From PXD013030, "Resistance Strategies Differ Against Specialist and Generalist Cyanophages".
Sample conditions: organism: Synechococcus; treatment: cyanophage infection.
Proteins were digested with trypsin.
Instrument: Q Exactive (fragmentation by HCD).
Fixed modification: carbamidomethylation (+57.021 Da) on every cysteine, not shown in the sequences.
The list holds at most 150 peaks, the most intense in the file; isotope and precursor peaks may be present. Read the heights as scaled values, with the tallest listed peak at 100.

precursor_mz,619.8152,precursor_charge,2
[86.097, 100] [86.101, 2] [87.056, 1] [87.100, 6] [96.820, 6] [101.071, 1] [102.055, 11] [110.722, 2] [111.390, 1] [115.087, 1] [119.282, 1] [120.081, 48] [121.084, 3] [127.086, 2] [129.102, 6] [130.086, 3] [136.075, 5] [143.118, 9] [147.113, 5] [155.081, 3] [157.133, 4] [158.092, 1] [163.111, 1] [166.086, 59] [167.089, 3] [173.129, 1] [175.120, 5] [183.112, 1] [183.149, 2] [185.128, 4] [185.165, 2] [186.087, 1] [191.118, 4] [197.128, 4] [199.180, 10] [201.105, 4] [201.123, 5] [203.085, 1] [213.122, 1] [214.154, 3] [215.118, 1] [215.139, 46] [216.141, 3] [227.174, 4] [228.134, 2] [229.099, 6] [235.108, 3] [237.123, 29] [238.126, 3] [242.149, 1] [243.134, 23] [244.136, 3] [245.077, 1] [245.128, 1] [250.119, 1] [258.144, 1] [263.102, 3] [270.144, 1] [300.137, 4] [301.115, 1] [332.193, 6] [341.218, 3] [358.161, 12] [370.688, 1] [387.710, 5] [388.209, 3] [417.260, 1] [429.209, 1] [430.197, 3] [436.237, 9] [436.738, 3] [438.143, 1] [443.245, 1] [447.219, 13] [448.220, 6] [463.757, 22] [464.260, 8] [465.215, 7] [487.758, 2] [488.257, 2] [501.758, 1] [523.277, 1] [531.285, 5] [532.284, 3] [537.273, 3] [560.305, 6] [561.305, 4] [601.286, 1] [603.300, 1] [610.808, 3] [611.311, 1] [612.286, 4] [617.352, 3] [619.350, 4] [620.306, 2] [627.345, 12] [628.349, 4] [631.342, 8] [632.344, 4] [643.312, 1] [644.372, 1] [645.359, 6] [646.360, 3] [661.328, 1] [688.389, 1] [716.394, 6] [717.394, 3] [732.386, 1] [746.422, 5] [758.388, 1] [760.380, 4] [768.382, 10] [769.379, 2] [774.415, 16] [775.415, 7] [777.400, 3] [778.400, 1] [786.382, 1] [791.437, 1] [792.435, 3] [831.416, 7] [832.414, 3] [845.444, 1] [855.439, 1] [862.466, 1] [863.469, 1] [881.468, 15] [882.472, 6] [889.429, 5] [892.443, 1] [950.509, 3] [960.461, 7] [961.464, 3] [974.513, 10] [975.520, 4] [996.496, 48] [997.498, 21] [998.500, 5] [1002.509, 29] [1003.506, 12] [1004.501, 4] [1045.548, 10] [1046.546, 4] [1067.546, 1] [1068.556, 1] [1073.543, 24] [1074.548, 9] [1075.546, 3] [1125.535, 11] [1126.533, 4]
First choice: LEDIRFPMAF, probability 99%
Calculated mass: 1237.6165 Da; Precursor mass error: -0.6 ppm; Matched intensity: 69%; Bonds covered: 9 of 9; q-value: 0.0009; Specificity: one end was not made by the enzyme
What each peak is: [(166.086, "y_1"), (237.123, "y_2"), (465.215, "y_4"), (612.286, "y_5"), (768.382, "y_6"), (881.468, "y_7"), (996.496, "y_8"), (1125.535, "y_9"), (243.134, "b_2"), (358.161, "b_3"), (627.345, "b_5"), (774.415, "b_6"), (387.710, "b_6^2"), (436.237, "b_7^2"), (1002.509, "b_8"), (501.758, "b_8^2"), (1073.543, "b_9"), (537.273, "b_9^2"), (215.139, "a_2"), (746.422, "a_6"), (974.513, "a_8"), (1045.548, "a_9"), (610.808, "precursor-18^2"), (201.105, "internal PM-28"), (203.085, "internal MA"), (229.099, "internal PM"), (245.077, "internal ED"), (245.128, "internal FP"), (300.137, "internal PMA"), (417.260, "internal IRF"), (532.284, "internal DIRF"), (86.097, "immonium L/I"), (102.055, "immonium E"), (120.081, "immonium F"), (87.100, "immonium L/I iso1"), (121.084, "immonium F iso1"), (167.089, "y_1 iso1"), (216.141, "a_2 iso1"), (238.126, "y_2 iso1"), (244.136, "b_2 iso1"), (388.209, "b_6^2 iso1"), (436.738, "b_7^2 iso1"), (611.311, "precursor-18^2 iso1"), (628.349, "b_5 iso1"), (769.379, "y_6 iso1"), (775.415, "b_6 iso1"), (882.472, "y_7 iso1"), (975.520, "a_8 iso1"), (997.498, "y_8 iso1"), (998.500, "y_8 iso2"), (1003.506, "b_8 iso1"), (1004.501, "b_8 iso2"), (1046.546, "a_9 iso1"), (1074.548, "b_9 iso1"), (1075.546, "b_9 iso2"), (1126.533, "y_9 iso1")]